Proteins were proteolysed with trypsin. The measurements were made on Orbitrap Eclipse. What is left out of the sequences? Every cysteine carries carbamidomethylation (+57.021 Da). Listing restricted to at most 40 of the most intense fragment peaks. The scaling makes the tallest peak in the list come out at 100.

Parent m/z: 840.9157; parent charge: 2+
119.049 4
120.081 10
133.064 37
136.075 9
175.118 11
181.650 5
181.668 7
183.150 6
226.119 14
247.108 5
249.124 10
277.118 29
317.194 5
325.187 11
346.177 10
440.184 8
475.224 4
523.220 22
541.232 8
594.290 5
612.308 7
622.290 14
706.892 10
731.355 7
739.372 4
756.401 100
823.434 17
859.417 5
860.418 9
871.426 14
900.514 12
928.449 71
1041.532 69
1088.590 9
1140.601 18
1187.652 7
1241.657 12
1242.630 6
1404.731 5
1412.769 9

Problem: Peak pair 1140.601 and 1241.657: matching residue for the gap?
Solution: The peaks are 101.056 apart, matching threonine (T) with residue mass 101.048.

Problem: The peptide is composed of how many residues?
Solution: It has 15 residues.

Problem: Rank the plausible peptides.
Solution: FEYTVIGDPVNEAAR, probability 99%

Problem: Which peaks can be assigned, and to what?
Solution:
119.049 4 unassigned
120.081 10 Imm-F
133.064 37 unassigned
136.075 9 Imm-Y
175.118 11 y1
181.650 5 unassigned
181.668 7 unassigned
183.150 6 unassigned
226.119 14 unassigned
247.108 5 unassigned
249.124 10 a2
277.118 29 b2
317.194 5 y3
325.187 11 unassigned
346.177 10 unassigned
440.184 8 b3
475.224 4 unassigned
523.220 22 b4-H2O
541.232 8 b4
594.290 5 unassigned
612.308 7 unassigned
622.290 14 b5-H2O
706.892 10 unassigned
731.355 7 unassigned
739.372 4 y7-NH3
756.401 100 y7
823.434 17 unassigned
859.417 5 unassigned
860.418 9 unassigned
871.426 14 y8
900.514 12 unassigned
928.449 71 y9
1041.532 69 y10
1088.590 9 unassigned
1140.601 18 y11
1187.652 7 unassigned
1241.657 12 y12
1242.630 6 unassigned
1404.731 5 unassigned
1412.769 9 unassigned

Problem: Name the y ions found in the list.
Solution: y1, y3, y7, y8, y9, y10, y11 and y12.

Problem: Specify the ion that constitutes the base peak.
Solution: m/z 756.401 is y7: the last 7 residues (PVNEAAR), charge 1+.

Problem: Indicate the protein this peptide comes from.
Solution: Probable conserved transmembrane protein (Rv3645, I6X7Z3), residues 470 to 484.